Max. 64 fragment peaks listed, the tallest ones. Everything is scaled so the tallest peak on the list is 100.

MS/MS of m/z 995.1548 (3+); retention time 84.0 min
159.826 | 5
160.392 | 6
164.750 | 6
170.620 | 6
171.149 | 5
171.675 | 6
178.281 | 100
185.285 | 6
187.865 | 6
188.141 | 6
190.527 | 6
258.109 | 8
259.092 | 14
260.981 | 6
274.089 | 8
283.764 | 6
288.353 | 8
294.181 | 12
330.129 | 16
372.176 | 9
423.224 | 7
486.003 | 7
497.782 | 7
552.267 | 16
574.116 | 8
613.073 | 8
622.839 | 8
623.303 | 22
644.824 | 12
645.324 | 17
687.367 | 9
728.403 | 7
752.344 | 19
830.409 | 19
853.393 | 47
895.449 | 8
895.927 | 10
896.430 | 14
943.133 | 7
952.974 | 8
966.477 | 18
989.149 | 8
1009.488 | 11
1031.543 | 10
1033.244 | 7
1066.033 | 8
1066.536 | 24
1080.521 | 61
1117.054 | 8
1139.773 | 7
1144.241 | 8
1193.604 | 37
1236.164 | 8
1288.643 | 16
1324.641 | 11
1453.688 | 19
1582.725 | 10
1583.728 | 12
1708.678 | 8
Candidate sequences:
1. EEAYKPLTVQELEEMLNITEAEEFK, probability 99%
Modified residues: none
Precursor error: +0.2 ppm
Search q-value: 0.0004
Protein match: Ribonuclease R (rnr, O32231)
Protein positions: 16-40
Labelled peaks:
mz,ion
258.109,int. QE
259.092,b2
294.181,y2
330.129,b3
372.176,int. ELE
423.224,y3
552.267,y4
623.303,y5
644.824,b11^2
645.324,b11^2 M+1
752.344,y6
830.409,b14^2
853.393,y7
895.927,b15^2
896.430,b15^2 M+1
966.477,y8
989.149,p-H2O^3
1009.488,b17^2
1031.543,b9
1066.033,b18^2
1080.521,y9
1193.604,y10
1288.643,b11
1324.641,y11
1453.688,y12
1582.725,y13
1583.728,y13 M+1

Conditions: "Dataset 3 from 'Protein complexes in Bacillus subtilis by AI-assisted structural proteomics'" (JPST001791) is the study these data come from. Biological source: Bacillus subtilis subsp. subtilis str. 168. Sample details: strain: 168; material: cells, soluble proteome; treatment: in-cell crosslinking with DSSO; extract: crosslinked peptides enriched by cation exchange and size exclusion chromatography. For digestion, trypsin was used. The data come from Orbitrap Fusion Lumos.